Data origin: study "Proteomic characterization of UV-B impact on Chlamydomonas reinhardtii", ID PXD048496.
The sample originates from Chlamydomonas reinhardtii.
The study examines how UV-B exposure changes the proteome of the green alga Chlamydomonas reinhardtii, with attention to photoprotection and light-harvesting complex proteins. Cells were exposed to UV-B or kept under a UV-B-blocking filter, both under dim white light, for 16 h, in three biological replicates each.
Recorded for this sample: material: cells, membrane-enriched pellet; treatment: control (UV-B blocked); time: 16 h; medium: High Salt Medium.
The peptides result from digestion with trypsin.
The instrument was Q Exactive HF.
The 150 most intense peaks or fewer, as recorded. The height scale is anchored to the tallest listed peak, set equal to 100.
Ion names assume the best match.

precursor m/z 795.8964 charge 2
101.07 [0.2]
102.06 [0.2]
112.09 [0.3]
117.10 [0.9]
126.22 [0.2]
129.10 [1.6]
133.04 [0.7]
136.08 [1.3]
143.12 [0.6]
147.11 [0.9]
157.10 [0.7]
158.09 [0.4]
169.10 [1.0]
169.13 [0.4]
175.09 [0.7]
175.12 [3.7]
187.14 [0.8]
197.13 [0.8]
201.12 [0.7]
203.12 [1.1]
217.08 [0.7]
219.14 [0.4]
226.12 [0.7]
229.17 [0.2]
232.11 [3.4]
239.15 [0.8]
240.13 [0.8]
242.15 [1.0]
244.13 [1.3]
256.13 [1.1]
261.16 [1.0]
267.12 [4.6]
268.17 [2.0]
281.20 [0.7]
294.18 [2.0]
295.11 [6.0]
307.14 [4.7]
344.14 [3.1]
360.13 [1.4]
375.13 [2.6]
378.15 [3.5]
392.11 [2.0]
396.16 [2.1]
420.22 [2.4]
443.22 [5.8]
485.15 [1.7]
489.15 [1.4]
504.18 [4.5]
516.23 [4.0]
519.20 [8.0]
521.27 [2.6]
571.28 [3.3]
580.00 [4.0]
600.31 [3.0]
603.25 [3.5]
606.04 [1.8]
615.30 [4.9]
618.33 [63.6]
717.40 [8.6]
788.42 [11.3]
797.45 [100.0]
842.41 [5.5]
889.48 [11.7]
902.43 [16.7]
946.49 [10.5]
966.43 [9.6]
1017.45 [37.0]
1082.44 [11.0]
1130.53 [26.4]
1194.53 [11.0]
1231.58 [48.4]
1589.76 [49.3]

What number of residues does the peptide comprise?
A total of 14 residues.

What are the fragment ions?
147.11 y1, 307.14 y2, 420.22 y3, 521.27 y4, 618.33 y5, 717.40 y6, 889.48 y8, 603.25 b5, 129.10 y1-H2O, 600.31 y5-H2O, 232.11 a2, 268.17 int AVP, 344.14 int VDE, 375.13 int C[Carbamidomethyl]VD, 504.18 int C[Carbamidomethyl]VDE, 102.06 imm(E), 133.04 imm(C(cam))

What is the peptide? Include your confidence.
* VC[Carbamidomethyl]VDEVTAVPTLC[Carbamidomethyl]K (prob. 0.99)